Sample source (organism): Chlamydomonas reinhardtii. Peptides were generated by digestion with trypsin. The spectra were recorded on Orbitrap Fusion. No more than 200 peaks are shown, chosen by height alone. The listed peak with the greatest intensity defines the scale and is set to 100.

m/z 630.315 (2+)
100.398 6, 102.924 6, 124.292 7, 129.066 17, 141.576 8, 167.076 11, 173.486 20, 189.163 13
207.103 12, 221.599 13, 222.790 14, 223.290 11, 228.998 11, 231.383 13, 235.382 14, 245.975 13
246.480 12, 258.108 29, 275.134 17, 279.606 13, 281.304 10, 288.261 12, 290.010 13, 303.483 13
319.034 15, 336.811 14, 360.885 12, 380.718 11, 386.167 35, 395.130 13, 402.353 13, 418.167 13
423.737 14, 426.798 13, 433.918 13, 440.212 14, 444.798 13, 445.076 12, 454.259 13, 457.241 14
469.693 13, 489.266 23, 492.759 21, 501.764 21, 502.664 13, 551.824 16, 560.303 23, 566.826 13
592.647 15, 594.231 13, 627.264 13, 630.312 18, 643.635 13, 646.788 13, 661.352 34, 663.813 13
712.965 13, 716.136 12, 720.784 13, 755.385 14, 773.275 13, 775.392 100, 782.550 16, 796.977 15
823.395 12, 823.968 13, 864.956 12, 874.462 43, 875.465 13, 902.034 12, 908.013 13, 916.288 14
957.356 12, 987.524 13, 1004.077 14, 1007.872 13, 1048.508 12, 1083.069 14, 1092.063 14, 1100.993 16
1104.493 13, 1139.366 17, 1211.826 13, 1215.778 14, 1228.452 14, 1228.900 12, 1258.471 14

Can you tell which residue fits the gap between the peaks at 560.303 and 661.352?
The residue matching the gap of 101.049 is threonine (T), residue mass 101.048.

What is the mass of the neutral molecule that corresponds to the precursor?
Neutral mass: 1258.615 Da; formula: (m/z − 1.00728) × 2.

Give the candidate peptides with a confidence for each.
AGEQVNTADVQK
Confidence: 99%
Other possibilities: none

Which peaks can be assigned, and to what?
775.392	y7
874.462	y8
386.167	b4
661.352	y6
258.108	b3
560.303	y5
489.266	y4
492.759	y9-H2O^2
501.764	y9^2
630.312	prec^2
129.066	b2
875.465	y8+i